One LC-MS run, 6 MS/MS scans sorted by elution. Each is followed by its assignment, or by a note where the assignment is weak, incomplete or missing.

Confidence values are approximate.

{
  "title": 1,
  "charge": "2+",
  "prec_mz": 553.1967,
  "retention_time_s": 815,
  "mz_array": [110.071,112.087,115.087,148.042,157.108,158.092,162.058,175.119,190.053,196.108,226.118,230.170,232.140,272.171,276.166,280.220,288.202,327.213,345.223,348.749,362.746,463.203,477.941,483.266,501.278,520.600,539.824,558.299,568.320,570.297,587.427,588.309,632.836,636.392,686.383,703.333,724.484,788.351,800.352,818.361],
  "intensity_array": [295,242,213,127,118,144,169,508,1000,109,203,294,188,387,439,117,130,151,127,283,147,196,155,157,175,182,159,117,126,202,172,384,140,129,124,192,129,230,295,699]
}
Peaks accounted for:
175.119	y1 +R
232.140	y2 +G
345.223	y3 +L
190.053	b1 +[Acetyl]-M[Oxidation]
157.108	y1-H2O
158.092	y1-NH3
327.213	y3-H2O
501.278	y5-H3PO4
588.309	y6-H3PO4
703.333	y7-H3PO4
818.361	y8-H3PO4
162.058	a1
112.087	imm R-NH3
Hits:
1. [Acetyl]-M[Oxidation]DDSS[Phospho]SLGR (confidence 60%)
2. [Acetyl]-M[Oxidation]DDSSS[Phospho]LGR (confidence 30%)
3. [Acetyl]-M[Oxidation]DDS[Phospho]SSLGR (confidence 5%)
Too few site-determining ions to place the modification firmly.

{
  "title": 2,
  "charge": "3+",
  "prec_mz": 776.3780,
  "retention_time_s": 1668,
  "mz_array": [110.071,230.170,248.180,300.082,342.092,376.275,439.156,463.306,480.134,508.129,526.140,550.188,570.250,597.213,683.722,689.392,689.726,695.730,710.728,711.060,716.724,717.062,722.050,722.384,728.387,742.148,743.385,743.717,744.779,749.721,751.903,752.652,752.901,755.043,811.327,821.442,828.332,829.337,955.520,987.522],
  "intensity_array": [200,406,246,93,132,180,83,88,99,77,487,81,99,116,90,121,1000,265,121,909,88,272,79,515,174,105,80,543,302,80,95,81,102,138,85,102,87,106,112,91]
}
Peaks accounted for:
376.275	y1 +K[TMT6plex]
463.306	y2 +S
743.717	prec-H3PO4+++
755.043	prec-CH4SO+++
230.170	cleaved tag
Hits:
1. [TMT6plex]-M[Oxidation]LPQAK[TMT6plex]ES[Phospho]S[Phospho]EESK[TMT6plex] (confidence 40%)
2. [TMT6plex]-M[Oxidation]LPQAK[TMT6plex]ESS[Phospho]EES[Phospho]K[TMT6plex] (confidence 10%)
3. [TMT6plex]-M[Oxidation]LPQAK[TMT6plex]ES[Phospho]SEES[Phospho]K[TMT6plex] (confidence 10%)
Too few site-determining ions to place the modification firmly.

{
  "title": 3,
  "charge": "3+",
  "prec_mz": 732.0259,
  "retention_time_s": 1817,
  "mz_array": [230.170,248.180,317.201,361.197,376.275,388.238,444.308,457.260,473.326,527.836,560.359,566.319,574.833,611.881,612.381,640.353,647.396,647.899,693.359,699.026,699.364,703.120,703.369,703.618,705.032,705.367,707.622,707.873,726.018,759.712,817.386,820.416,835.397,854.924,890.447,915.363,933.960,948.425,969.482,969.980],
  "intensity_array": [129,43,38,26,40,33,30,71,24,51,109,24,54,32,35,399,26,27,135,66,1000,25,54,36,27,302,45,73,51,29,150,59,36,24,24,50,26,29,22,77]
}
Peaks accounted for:
376.275	y1 +K[TMT6plex]
560.359	y3 +PS
574.833	y8++
640.353	y9++ +M
820.416	y13++
317.201	b1 +[TMT6plex]-S
388.238	b2 +A
915.363	b7
566.319	y8-NH3++
854.924	y14-H3PO4++
890.447	y15-H3PO4++
457.260	b3-H3PO4
817.386	b7-H3PO4
948.425	b8-H3PO4
699.364	prec-H3PO4+++
726.018	prec-H2O+++
230.170	cleaved tag
Hits:
1. [TMT6plex]-SAS[Phospho]SASDMPSTFRPSK[TMT6plex] (confidence 85%)

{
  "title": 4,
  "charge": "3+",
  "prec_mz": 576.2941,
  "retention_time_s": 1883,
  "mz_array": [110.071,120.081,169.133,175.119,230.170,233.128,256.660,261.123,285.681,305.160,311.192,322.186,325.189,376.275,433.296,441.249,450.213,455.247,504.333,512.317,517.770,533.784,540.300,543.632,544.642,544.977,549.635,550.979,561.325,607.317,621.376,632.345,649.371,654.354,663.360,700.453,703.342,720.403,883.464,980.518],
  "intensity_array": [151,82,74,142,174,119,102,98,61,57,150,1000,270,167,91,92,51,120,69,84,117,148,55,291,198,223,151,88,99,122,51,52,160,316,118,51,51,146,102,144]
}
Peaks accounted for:
175.119	y1 +R
322.186	y2 +F
607.317	y5 +GID
720.403	y6 +L
883.464	y7 +Y
980.518	y8 +P
703.342	b10++
305.160	y2-NH3
512.317	b3-H3PO4
256.660	b3-H3PO4++
649.371	b4-H3PO4
325.189	b4-H3PO4++
455.247	b6-H3PO4++
540.300	b8-H3PO4++
654.354	b10-H3PO4++
543.632	prec-H3PO4+++
233.128	internal-PY-CO
261.123	internal-PY
110.071	imm H
120.081	imm F
230.170	cleaved tag
Hits:
1. [TMT6plex]-RGS[Phospho]HPYLGIDFR (confidence 99%)

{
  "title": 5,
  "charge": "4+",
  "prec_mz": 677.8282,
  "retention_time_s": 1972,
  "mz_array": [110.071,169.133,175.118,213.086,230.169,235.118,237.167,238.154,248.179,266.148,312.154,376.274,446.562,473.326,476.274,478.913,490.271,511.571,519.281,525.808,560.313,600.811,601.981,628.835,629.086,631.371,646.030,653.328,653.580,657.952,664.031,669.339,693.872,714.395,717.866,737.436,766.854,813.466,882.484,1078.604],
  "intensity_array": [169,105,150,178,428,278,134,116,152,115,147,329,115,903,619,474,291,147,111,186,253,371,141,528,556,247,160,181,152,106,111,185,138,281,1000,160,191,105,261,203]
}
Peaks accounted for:
175.118	y1 +R
766.854	y10++
511.571	y10+++
714.395	b5
813.466	b6 +V
519.281	y7-H3PO4++
600.811	y8-H3PO4++
669.339	y9-H3PO4++
717.866	y10-H3PO4++
882.484	b7-H3PO4
1078.604	b9-H3PO4
653.328	prec-H3PO4++++
110.071	imm H
230.169	cleaved tag
653.580	prec-H3PO4++++ M+1
Hits:
1. [TMT6plex]-LQEGGVS[Phospho]PVPHYS[Phospho]K[TMT6plex]SYGER (confidence 55%)
2. [TMT6plex]-LQEGGVS[Phospho]PVPHYSK[TMT6plex]S[Phospho]YGER (confidence 35%)
Too few site-determining ions to place the modification firmly.

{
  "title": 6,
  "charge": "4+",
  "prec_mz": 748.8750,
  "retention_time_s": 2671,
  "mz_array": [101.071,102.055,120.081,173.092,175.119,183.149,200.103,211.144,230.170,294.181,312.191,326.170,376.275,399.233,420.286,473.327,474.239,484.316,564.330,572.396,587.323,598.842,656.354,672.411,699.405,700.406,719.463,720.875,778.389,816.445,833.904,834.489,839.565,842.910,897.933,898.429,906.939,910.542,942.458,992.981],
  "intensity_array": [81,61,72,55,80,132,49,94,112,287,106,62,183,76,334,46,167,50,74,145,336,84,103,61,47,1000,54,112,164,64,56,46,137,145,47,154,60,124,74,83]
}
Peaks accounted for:
175.119	y1 +R
839.565	y5
420.286	y5++
484.316	y7++ +GA
564.330	y8++ +C[Carbamidomethyl]
474.239	b2 +[TMT6plex]-ED
587.323	b3 +L
700.406	b4 +L
910.542	b6 +PL
598.842	y9-H3PO4++
656.354	y10-H3PO4++
720.875	y11-H3PO4++
778.389	y12-H3PO4++
842.910	y13-H3PO4++
906.939	y14-H3PO4++
942.458	y15-H3PO4++
992.981	y16-H3PO4++
672.411	a4
173.092	internal-TA
183.149	internal-LP-CO
200.103	internal-AQ
211.144	internal-LP
294.181	internal-PLT-H2O
312.191	internal-PLT
101.071	imm Q
102.055	imm E
230.170	cleaved tag
Hits:
1. [TMT6plex]-EDLLPLTAQEDEDS[Phospho]C[Carbamidomethyl]GAPPLK[TMT6plex]R (confidence 99%)

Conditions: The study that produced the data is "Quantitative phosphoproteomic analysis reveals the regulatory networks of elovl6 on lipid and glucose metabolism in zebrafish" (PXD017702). Origin (species): Danio rerio. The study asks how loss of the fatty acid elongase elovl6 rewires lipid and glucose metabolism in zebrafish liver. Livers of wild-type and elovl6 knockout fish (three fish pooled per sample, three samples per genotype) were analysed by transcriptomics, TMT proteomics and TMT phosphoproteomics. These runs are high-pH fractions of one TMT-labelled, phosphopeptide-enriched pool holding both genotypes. The proteins had been digested by trypsin. Instrument: Q Exactive Plus, HCD.